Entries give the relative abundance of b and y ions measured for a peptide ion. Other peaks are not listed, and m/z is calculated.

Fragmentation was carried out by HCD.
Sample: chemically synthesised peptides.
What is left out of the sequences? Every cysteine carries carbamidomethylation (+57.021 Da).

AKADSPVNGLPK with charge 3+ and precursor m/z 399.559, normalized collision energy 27
244.166 100 y2
528.314 72 y5
473.235 68 b5
285.648 27 b6^2
570.288 25 b6
414.271 20 y4
627.382 10 y6
147.113 9 y1
669.357 8 b7
362.721 6 y7^2
200.139 5 b2
386.203 4 b4
357.250 3 y3
237.121 2 b5^2
264.661 2 y5^2
271.176 1 b3
563.317 1 y11^2
724.435 1 y7
840.421 1 b9

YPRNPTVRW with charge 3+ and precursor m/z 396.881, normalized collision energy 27
513.286 100 y8^2
460.267 15 y3
329.687 10 y5^2
464.759 8 y7^2
531.267 8 b4
561.314 6 y4
361.198 3 y2
658.367 2 y5
266.137 1 b4^2
417.224 1 b3

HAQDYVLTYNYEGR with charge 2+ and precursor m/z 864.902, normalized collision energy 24
209.103 100 b2
1520.702 92 y12
1015.484 67 y8
714.321 42 b6
452.189 33 b4
827.405 33 b7
902.400 33 y7
1114.553 33 y9
615.252 25 b5
1277.616 25 y10
1392.643 25 y11
1591.739 25 y13
337.162 17 b3
801.353 17 y6
928.452 17 b8
1497.664 17 b12
232.140 8 y2